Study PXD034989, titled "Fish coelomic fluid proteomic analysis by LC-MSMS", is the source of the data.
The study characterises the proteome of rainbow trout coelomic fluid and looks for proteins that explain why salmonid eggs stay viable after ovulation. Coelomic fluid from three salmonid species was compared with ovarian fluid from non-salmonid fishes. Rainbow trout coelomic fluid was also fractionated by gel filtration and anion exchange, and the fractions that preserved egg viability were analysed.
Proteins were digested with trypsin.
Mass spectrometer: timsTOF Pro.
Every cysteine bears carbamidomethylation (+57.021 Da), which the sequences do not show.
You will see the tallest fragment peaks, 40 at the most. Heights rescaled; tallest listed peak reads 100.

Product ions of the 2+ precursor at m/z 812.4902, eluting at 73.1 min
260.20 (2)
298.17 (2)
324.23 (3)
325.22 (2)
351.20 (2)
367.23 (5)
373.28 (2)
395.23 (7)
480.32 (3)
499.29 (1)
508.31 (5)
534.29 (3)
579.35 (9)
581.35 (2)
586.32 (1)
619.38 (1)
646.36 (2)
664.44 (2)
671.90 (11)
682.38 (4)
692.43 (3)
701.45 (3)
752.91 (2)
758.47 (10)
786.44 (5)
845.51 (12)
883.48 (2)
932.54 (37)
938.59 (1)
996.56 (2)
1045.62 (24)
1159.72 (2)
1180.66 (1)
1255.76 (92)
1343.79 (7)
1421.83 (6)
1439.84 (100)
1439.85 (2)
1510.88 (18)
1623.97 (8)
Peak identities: y(2) (260.20), y(3) (373.28), y(6) (701.45), y(7) (758.47), y(8) (845.51), y(9) (932.54), y(10) (1045.62), y(12) (1255.76), y(13)^2+ (671.90), y(14) (1439.84), y(15) (1510.88), b(6) (579.35), b(7) (692.43), y(12)-18^2+ (619.38), y(14)-18 (1421.83), b(4)-18 (351.20), parent (1623.97), int SPI (298.17), int PII (324.23), int PSPI (395.23), int PSPII (508.31)
Candidates, best first:
- IAPSPIISSGSQLLIK, probability 99%
Cleavages seen: 11 of 15
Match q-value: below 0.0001
Order not fixed by the main ion series: P5-I6, S11-L13, I15-K16